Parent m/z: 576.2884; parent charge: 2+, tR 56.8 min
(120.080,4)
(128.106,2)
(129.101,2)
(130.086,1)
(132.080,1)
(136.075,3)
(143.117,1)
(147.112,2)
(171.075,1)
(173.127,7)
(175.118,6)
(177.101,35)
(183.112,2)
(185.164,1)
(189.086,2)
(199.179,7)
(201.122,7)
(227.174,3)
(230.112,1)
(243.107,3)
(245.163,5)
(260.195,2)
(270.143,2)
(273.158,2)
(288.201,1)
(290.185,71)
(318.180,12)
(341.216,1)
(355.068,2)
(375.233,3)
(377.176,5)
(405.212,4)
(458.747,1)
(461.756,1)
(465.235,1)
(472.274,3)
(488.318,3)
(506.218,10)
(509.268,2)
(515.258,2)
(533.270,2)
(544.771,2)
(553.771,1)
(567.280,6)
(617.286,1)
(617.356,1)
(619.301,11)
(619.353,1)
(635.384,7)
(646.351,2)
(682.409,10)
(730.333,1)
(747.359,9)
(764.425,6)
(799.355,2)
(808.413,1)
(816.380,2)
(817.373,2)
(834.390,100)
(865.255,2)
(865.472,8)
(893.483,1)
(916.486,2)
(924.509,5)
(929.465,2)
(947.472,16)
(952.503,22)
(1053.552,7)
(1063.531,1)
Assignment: [+57.0215]-FLSQIESDR, high, 85%
Error: +0.3 ppm
Matched intensity: 69%
Backbone bonds with an ion: 7 of 8
Precursor neutral mass: 1150.562 Da
Residues the ladder does not order: S7-D8
Fragment assignments:
- y1, 175.12
- y3, 377.18
- y4, 506.22
- y5, 619.30
- y6, 747.36
- y7, 834.39
- y8, 947.47
- b2, 318.18
- b3, 405.21
- b4, 533.27
- b5, 646.35
- y6-NH3, 730.33
- y7-H2O, 816.38
- y8-H2O, 929.47
- y8-H2O 2+, 465.24
- b4-H2O, 515.26
- a1, 177.10
- a2, 290.19
- parent-H2O 2+, 567.28
- internal LS-CO, 173.13
- internal LS-H2O, 183.11
- internal LS, 201.12
- immonium F, 120.08

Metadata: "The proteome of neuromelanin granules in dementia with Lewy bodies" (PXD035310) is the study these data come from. Taxon: Homo sapiens. Exploratory study of the proteome of neuromelanin granules and the surrounding substantia nigra tissue, isolated by laser microdissection from post-mortem brains of dementia with Lewy bodies cases and healthy controls. Global label-free data-dependent proteomics was validated by targeted parallel reaction monitoring. The digest was prepared with trypsin. The spectra come from Orbitrap Fusion Lumos, and fragmentation was by HCD.